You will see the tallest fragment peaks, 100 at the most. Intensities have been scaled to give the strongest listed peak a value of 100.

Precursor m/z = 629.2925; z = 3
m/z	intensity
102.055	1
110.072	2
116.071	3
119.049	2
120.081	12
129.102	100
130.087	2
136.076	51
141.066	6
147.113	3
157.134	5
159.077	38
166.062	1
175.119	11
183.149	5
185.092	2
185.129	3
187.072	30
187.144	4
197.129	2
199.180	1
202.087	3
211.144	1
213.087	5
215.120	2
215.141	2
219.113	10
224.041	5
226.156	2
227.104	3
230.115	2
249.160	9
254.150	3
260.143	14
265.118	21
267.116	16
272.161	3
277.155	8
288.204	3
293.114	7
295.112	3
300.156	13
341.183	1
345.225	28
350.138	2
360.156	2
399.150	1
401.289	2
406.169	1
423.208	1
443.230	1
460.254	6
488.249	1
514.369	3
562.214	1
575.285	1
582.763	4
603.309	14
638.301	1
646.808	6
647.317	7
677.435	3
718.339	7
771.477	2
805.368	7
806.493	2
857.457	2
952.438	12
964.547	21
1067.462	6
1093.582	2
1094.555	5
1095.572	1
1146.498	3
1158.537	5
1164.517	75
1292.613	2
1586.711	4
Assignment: DAIYMKPDFSDE[Methyl]DGIR
How sure: fairly high, 90%
Elemental formula: C82H124N20O29S
Calculated monoisotopic mass: 1884.8564 Da
Protein: Uncharacterized ABC transporter ATP-binding protein YkpA (ykpA, O31716)
Taxon: Bacillus subtilis
Precursor neutral mass: 1884.856 Da
Peak identities:
| m/z | ion |
|---|---|
| 175.12 | y1 |
| 288.20 | y2 |
| 345.23 | y3 |
| 460.25 | y4 |
| 603.31 | y5 |
| 718.34 | y6 |
| 805.37 | y7 |
| 952.44 | y8 |
| 1067.46 | y9 |
| 1164.52 | y10 |
| 582.76 | y10++ |
| 1292.61 | y11 |
| 646.81 | y11++ |
| 1586.71 | y13 |
| 187.07 | b2 |
| 300.16 | b3 |
| 443.23 | y4-NH3 |
| 1146.50 | y10-H2O |
| 638.30 | y11-NH3++ |
| 159.08 | a2 |
| 272.16 | a3 |
| 157.13 | int AI-CO |
| 185.09 | int PD-CO |
| 185.13 | int AI |
| 213.09 | int PD |
| 226.16 | int KP |
| 249.16 | int IY-CO |
| 260.14 | int MK |
| 267.12 | int YM-CO |
| 277.16 | int IY |
| 295.11 | int YM |
| 341.18 | int KPD |
| 350.14 | int DFS |
| 360.16 | int PDF |
| 423.21 | int YMK |
| 488.25 | int KPDF |
| 562.21 | int PDFSD |
| 120.08 | F immonium |
| 136.08 | Y immonium |

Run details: The sample derives from Bacillus subtilis subsp. subtilis str. 168. Sample details: strain: 168. Proteins were subjected to digestion with trypsin. MS used: Q Exactive.